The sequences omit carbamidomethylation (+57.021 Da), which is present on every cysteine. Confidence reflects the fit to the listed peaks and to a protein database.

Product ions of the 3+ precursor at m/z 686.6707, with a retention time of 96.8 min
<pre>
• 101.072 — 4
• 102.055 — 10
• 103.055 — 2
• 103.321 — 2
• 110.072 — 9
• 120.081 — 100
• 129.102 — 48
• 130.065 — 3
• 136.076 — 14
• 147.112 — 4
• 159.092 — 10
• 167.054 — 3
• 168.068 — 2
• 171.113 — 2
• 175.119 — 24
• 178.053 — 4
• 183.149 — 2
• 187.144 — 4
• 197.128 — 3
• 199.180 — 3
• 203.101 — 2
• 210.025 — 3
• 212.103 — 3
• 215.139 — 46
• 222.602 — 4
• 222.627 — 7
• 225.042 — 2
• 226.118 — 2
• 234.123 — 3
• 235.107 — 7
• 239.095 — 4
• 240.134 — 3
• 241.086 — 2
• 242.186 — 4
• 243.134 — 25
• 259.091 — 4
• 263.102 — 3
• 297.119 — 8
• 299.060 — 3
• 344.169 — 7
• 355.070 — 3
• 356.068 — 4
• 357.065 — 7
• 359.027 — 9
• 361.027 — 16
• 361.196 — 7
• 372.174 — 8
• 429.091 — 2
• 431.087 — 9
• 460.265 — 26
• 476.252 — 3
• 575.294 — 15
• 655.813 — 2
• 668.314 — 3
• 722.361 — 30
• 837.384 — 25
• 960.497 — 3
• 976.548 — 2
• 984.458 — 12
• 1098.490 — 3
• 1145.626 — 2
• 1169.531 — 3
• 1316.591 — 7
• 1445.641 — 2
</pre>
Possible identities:
  LEELKEFANFDFDVWR (0.99)
Mods: none | Mass error: +0.4 ppm | Cleavages seen: 13 of 15 | Protein match: Microtubule-actin cross-linking factor 1, isoforms 6/7 (MACF1, O94854) | Position in protein: 3144-3159
Fragment assignments: 102.06 is imm. E | 120.08 is imm. F | 159.09 is imm. W | 175.12 is y(1) | 215.14 is a(2) | 235.11 is internal-FD-CO | 242.19 is internal-LK | 243.13 is b(2) | 259.09 is internal-EE | 263.10 is internal-FD | 344.17 is y(2)-NH3 | 361.20 is y(2) | 372.17 is b(3) | 460.27 is y(3) | 575.29 is y(4) | 722.36 is y(5) | 837.38 is y(6) | 960.50 is b(8) | 984.46 is y(7) | 1098.49 is y(8) | 1169.53 is y(9) | 1316.59 is y(10) | 1445.64 is y(11)

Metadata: The origin of the sample is Homo sapiens. The sample: material: colon tissue; method: LC-MS/MS, Q Exactive HF. Protein digestion was performed with trypsin. The spectra were recorded with HCD fragmentation.